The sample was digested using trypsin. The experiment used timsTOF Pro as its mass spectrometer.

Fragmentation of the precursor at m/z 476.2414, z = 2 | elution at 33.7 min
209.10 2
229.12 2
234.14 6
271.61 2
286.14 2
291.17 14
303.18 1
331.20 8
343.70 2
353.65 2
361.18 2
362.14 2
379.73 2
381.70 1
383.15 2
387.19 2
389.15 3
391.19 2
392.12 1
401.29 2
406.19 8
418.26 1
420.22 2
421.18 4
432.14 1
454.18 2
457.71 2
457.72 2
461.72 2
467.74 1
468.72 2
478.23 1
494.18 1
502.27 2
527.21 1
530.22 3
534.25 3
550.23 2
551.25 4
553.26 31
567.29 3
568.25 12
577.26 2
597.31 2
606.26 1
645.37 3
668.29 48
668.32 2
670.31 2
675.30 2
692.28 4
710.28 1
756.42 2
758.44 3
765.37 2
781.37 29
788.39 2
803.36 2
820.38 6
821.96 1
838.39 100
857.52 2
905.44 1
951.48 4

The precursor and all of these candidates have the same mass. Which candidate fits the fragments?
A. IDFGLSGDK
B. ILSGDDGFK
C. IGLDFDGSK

Choice C (IGLDFDGSK).

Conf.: confident, 99%
Ions assigned:
* 234.14 = y2
* 291.17 = y3
* 406.19 = y4
* 553.26 = y5
* 668.29 = y6
* 781.37 = y7
* 391.19 = y7++
* 838.39 = y8
* 820.38 = y8-H2O
* 951.48 = prec
* 229.12 = int(LD)